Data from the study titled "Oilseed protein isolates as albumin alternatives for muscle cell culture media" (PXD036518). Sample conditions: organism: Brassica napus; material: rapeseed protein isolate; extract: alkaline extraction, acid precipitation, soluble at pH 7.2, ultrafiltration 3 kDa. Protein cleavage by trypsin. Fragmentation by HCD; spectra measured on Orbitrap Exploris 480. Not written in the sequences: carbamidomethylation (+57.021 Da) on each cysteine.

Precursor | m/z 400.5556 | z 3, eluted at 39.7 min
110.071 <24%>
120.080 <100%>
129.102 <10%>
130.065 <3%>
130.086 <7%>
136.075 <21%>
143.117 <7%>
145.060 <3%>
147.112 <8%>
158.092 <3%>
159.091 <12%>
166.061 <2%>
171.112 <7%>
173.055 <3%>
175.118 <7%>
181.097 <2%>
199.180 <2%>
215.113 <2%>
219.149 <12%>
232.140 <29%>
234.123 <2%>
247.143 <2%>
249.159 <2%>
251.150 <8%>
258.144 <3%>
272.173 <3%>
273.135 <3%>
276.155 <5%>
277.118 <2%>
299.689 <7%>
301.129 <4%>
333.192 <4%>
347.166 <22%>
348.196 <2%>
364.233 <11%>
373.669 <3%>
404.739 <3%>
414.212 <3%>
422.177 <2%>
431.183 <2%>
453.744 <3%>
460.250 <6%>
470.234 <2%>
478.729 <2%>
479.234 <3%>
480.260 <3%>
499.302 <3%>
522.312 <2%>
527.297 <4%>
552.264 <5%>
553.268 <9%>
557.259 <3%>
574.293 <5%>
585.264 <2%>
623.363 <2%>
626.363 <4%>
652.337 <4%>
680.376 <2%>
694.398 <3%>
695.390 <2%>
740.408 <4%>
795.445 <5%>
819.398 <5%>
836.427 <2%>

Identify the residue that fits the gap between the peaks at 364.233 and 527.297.
Peak-to-peak difference 163.064; matches tyrosine (Y), residue mass 163.063.

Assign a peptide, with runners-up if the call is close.
LLHYVNLDGR
Estimated confidence: 98%

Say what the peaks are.
110.071 [imm. H], 136.075 [imm. Y], 158.092 [y1-NH3], 175.118 [y1], 199.180 [a2], 215.113 [y2-NH3], 232.140 [y2], 347.166 [y3], 364.233 [b3], 414.212 [int LHY], 460.250 [y4], 478.729 [y8-NH3++], 499.302 [a4], 527.297 [b4], 574.293 [y5], 626.363 [b5], 740.408 [b6], 819.398 [y7-NH3], 836.427 [y7]

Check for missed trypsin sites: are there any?
No site was missed.

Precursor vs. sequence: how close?
Error in ppm: -0.7 (calculated m/z 400.5559).